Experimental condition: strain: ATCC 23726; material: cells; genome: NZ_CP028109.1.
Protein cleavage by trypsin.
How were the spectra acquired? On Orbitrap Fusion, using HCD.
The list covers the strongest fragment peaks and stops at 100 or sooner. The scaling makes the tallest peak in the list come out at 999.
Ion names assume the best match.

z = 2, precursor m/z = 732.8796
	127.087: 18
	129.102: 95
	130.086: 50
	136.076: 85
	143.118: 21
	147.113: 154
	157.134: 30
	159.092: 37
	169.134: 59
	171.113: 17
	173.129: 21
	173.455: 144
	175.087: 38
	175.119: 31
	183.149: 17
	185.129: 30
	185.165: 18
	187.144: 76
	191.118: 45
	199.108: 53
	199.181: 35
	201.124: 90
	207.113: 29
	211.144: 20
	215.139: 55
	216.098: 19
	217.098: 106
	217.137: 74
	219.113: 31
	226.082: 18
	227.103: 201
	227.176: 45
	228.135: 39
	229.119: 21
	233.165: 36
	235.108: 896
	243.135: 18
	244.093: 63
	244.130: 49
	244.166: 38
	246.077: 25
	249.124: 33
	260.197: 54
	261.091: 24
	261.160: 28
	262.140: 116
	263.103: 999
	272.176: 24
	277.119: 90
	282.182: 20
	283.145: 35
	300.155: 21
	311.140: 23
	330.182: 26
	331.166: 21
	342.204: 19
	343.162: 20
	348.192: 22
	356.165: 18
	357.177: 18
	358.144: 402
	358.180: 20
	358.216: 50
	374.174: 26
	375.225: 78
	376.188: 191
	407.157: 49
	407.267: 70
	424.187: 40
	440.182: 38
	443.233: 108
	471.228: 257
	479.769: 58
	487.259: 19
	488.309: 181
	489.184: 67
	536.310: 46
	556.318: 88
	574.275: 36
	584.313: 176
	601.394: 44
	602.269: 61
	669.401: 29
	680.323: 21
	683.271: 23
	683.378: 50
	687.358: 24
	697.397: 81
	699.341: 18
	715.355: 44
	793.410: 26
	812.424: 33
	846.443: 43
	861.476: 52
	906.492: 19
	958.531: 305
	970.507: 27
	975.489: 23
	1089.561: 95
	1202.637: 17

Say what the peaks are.
ion	m/z
y1 +K	147.113
y2 +D	262.140
y3 +L	375.225
y4 +L	488.309
y5 +I	601.394
y7 +EM	861.476
y8 +P	958.531
y8^2+	479.769
y9 +M	1089.561
b2 +DF	263.103
b3 +I	376.188
y1-H2O	129.102
y1-NH3	130.086
y2-H2O	244.130
b3-H2O	358.180
a2	235.108
a3	348.192
internal PE-CO	199.108
internal IL-CO	199.181
internal LD-CO	201.124
internal PE	227.103
internal IL	227.176
internal LD	229.119
internal FI-CO	233.165
internal EM	261.091
internal FI	261.160
internal LLD	342.204
internal EMI-H2O	356.165
internal MPE	358.144
internal MIL	358.216
internal EMI	374.174
internal IMPE	471.228
internal EMIL	487.259
internal MPEM	489.184
internal PEMIL	584.313
internal PEMILL	697.397

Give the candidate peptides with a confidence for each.
DFIMPEMILLDK
Chance of being right: 0.99